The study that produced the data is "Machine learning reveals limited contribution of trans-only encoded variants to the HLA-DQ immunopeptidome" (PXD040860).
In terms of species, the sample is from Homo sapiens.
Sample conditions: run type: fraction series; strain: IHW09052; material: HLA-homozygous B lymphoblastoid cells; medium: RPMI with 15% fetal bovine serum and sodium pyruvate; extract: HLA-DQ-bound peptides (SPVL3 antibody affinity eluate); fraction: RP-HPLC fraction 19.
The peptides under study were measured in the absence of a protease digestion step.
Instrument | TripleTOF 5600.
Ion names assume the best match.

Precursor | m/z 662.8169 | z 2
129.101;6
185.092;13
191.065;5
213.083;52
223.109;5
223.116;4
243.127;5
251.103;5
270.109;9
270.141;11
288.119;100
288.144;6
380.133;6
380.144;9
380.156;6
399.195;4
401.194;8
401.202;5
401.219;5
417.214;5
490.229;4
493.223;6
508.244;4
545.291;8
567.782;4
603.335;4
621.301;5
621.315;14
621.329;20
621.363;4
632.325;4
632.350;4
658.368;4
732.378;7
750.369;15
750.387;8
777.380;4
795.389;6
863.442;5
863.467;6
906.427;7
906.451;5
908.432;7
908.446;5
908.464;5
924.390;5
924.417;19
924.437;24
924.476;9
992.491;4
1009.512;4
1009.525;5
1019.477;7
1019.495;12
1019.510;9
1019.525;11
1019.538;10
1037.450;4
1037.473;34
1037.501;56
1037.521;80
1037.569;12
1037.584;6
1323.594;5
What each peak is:
191.065  y2 +DG
288.119  y3 +P
401.202  y4 +L
908.432  y8
1037.473  y9 +E
545.291  b5
632.325  b6 +S
795.389  b7 +Y
924.437  b8 +E
1037.521  b9 +L
567.782  b10(2+) +P
270.109  y3-18
1019.477  y9-18
270.141  b3-18
777.380  b7-18
906.427  b8-18
1019.510  b9-18
1009.512  a9
223.109  SY-28 internal
251.103  SY internal
380.144  SYE internal
Top hit: SSLEKSYELPDG, high, 99%
Modified residues: none; Calculated mass: 1323.6194 Da; Cleavages seen: 8 of 11; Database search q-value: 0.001; Measured neutral mass: 1323.619 Da